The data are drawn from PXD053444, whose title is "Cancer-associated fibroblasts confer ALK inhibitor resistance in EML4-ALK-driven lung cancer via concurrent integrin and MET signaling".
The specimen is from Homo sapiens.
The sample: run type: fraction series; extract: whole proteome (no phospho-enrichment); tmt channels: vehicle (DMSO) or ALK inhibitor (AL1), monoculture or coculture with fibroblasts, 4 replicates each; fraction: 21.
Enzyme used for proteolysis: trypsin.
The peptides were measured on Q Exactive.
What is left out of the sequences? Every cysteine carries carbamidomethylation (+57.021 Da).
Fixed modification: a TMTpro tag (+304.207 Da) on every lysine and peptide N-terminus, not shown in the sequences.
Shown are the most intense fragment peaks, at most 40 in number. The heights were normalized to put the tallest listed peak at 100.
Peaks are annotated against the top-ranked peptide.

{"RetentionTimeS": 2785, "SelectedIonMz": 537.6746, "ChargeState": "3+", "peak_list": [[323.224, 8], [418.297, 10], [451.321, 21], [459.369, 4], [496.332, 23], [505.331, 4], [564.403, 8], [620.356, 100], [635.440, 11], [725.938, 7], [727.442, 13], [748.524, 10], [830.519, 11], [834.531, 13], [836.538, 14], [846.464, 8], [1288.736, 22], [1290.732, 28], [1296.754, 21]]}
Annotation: 451.321 [y1+ +K]; 564.403 [y2+ +L]; 635.440 [y3+ +A]; 748.524 [y4+ +I]; 496.332 [y6++ +SR]; 418.297 [b1+ +L]; 505.331 [b2+ +S]; 620.356 [b3+ +D]; 846.464 [b5-NH3+]
Top candidate: LSDSRIALK
Match confidence: secure, 99%
Alternatives: n/a
Modifications: only the fixed ones | Bond coverage: 7 of 8 | Source protein: Protein FRG1 (FRG1, Q14331) | Position in protein: 102-110 | Organism: Homo sapiens